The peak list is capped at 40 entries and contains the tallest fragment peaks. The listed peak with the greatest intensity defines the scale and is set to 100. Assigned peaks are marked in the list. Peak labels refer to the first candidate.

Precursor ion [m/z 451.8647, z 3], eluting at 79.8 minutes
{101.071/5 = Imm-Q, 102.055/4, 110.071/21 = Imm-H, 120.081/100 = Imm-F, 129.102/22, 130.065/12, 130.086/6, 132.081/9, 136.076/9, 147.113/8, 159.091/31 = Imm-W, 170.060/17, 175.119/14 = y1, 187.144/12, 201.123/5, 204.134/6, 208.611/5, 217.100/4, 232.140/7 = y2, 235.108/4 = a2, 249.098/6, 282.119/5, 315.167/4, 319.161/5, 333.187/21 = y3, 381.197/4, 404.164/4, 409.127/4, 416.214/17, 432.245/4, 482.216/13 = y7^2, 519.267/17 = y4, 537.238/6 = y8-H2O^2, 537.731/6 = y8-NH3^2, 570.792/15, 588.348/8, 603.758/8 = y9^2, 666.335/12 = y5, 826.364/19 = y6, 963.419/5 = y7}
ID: FDQHC(cam)FWTGR
Match probability: 0.99
Chemical formula: C61H80N18O16S
Bonds covered: 8 of 9
Observed mass: 1352.572 Da
Residues whose order the peaks leave open: D2-Q3

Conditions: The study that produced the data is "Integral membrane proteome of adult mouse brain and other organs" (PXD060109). Sample species: Mus musculus. Conditions of this sample: genotype: wild type; material: intestine; extract: integral membrane fraction (carbonate-extracted); time: adult. Protein cleavage by trypsin.